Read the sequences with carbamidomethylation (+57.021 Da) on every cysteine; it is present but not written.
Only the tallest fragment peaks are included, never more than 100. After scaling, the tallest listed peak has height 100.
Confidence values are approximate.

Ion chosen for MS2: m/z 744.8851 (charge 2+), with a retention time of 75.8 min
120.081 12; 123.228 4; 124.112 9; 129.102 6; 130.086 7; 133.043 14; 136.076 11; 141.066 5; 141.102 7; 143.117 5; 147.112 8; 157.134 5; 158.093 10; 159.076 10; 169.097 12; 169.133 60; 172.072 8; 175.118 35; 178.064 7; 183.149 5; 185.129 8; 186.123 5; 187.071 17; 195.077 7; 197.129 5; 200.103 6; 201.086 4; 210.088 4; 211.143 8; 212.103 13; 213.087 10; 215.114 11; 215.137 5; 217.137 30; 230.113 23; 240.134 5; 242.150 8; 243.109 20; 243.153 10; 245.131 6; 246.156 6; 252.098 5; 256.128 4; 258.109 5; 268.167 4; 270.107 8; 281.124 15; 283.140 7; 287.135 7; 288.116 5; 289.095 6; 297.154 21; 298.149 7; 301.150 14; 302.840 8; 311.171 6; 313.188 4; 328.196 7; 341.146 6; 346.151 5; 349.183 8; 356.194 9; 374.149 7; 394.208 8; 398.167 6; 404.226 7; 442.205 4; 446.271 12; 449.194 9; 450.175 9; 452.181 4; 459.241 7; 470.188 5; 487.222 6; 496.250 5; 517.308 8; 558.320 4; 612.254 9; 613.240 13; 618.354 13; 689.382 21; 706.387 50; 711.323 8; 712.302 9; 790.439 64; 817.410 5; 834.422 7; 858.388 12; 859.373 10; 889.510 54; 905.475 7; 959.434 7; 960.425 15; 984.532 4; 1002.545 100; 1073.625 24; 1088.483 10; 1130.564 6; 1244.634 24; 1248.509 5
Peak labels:
| m/z | ion |
|---|---|
| 120.081 | F immonium |
| 158.093 | y1-NH3 |
| 172.072 | internal-GGG |
| 175.118 | y1 |
| 217.137 | a2 |
| 240.134 | internal-APA |
| 243.109 | internal-GGGA |
| 245.131 | b2 |
| 283.140 | internal-GGAP |
| 297.154 | internal-PAQ |
| 349.183 | y3 |
| 394.208 | internal-PAQP |
| 496.250 | y4 |
| 706.387 | y6 |
| 817.410 | y7-NH3 |
| 905.475 | y8 |
| 984.532 | y9-H2O |
| 1244.634 | y13 |
ID: LMGGGAPAQPLFSSR, very strong
Chemical formula: C65H105N19O19S; Calculated monoisotopic mass: 1487.7555 Da; Bond coverage: 6 of 14; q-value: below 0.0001; Precursor neutral mass: 1487.756 Da
Probably mixed in: GETQALVTATLGTAR (2+), giving b2 187.071, y2 246.156, b3 288.116, y4 404.226, y5 517.308, y6 618.354, y8 790.439, y9 889.510, y11 1073.625

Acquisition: Organisms in this study: Candida albicans and Proteus mirabilis HI4320. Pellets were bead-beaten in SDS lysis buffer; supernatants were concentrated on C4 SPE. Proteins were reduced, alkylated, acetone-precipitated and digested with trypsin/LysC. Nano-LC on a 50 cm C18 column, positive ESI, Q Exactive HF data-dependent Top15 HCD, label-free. Experimental condition: strain: HI4320; medium: KBM cell culture medium; treatment: none (unconditioned medium); time: 5 h. The protein sample was treated with trypsin for digestion. Instrument used: Q Exactive HF.